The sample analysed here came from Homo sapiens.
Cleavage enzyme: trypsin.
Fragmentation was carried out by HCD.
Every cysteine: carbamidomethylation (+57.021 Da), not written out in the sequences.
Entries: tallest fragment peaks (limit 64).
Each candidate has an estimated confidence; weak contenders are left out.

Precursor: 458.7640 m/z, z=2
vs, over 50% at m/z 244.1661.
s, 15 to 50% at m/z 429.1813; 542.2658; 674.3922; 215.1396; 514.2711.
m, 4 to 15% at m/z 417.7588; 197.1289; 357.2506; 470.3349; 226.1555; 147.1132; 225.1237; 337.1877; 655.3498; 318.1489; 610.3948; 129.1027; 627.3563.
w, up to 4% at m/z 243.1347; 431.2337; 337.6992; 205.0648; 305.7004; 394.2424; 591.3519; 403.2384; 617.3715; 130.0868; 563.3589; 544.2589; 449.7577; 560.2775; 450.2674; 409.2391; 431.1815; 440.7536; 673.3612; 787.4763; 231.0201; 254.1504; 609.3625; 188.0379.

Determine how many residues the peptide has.
The peptide has 8 residues.

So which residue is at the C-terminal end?
That is lysine (K).

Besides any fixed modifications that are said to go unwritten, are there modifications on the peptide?
Yes, the peptide carries oxidation on M4.

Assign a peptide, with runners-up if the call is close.
  ELGM(+15.99)LIPK (prob. 99%)

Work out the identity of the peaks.
y1-H2O 129.10, y1-NH3 130.09, y1 147.11, GM(+15.99) internal 205.06, a2 215.14, b2-H2O 225.12, y2-H2O 226.16, b2 243.13, y2 244.17, y6-CH4SO(2+) 305.70, LGM(+15.99) internal 318.15, y6(2+) 337.70, y3 357.25, y7(2+) 394.24, b4-H2O 429.18, LGM(+15.99)L internal 431.23, precursor-H2O(2+) 449.76, y4 470.33, b5-H2O 542.27, b5 560.28, b6-CH4SO 609.36, y6-CH4SO 610.39, y5 617.37, b6-H2O 655.35, b6 673.36, y6 674.39, y7 787.48

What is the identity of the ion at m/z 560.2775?
m/z 560.2775 is due to b5, that is, the first 5 residues (ELGML), charge 1+.